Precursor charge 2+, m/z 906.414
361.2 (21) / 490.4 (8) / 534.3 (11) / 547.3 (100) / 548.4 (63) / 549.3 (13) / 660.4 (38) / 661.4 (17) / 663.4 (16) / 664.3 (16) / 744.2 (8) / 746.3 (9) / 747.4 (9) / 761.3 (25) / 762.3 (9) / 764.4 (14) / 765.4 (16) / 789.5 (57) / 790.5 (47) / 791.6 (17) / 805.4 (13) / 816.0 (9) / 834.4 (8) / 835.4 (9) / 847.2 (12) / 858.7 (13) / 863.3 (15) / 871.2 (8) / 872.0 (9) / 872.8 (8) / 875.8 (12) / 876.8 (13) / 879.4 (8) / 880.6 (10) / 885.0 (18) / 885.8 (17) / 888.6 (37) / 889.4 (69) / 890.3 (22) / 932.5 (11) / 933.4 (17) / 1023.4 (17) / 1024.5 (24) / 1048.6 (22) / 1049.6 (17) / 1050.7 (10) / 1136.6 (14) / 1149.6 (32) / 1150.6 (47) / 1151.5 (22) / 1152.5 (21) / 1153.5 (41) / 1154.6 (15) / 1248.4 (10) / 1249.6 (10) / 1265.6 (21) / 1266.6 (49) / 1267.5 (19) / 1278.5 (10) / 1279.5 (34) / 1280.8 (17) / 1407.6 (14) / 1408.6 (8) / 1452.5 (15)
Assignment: (+57.02)-FSNQETC(+57.02)VEIGESVR (prob. 70%)
Ion assignments: 547.3 = y5, 789.5 = y7, 660.4 = y6, 888.6 = y8, 1149.6 = y10, 1048.6 = y9, 1265.6 = b10, 361.2 = y3, 661.4 = y6 iso1, 1049.6 = y9 iso1, 1023.4 = b8, 663.4 = b5, 764.4 = b6, 534.3 = b4, 1278.5 = y11, 746.3 = b6-H2O, 490.4 = y4

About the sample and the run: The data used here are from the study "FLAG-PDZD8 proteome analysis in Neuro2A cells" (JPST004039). Organism of origin: Mus musculus. Recorded for this sample: strain: Neuro2A; material: cells; extract: anti-FLAG immunoprecipitate. The peptides result from digestion with trypsin. Acquired on LTQ Orbitrap. Expect fragment mass errors of up to 0.5 m/z.